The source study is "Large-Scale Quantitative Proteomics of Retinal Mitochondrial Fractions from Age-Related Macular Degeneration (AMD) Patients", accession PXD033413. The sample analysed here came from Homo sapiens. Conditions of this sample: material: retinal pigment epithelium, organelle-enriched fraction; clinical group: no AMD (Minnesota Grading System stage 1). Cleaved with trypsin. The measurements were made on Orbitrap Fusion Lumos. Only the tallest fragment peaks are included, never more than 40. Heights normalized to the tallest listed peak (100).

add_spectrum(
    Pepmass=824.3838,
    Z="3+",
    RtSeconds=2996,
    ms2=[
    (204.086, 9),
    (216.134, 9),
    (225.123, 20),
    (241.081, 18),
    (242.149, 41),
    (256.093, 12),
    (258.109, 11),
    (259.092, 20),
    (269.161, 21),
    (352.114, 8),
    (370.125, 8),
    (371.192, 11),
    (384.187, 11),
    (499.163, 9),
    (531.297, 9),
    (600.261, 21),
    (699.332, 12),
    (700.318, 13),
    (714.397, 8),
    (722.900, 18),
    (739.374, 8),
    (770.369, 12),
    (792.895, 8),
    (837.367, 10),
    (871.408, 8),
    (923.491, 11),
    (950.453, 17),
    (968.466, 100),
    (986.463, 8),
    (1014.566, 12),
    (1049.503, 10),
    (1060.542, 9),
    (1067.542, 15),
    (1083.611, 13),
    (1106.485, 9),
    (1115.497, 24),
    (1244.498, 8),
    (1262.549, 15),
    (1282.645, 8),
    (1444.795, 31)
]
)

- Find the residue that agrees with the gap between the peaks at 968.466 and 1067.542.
  The gap equals 99.076 and corresponds to valine (V), which has a residue mass of 99.068.

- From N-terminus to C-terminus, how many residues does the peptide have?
  Residue count: 22.

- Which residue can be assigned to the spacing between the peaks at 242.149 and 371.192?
  A residue mass of 129.043, that of glutamate (E), matches the observed gap of 129.043.

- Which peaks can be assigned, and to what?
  {"269.161": "y2", "384.187": "y3", "600.261": "y5", "699.332": "y6", "770.369": "y7", "871.408": "y8", "968.466": "y9", "1067.542": "y10", "1282.645": "y12", "792.895": "y15^2+", "986.463": "y18^2+", "1115.497": "y20^2+", "242.149": "b2", "371.192": "b3", "950.453": "y9-H2O", "1106.485": "y20-H2O^2+", "225.123": "b2-NH3", "216.134": "SK internal", "241.081": "EE-H2O internal", "258.109": "QE internal", "259.092": "EE internal"}

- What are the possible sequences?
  {"LQEEEEESNTSKVPTAVSEDHL": "99%"}

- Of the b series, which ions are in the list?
  b2 and b3.

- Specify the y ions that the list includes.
  y2, y3, y5, y6, y7, y8, y9, y10, y12, y15, y18 and y20.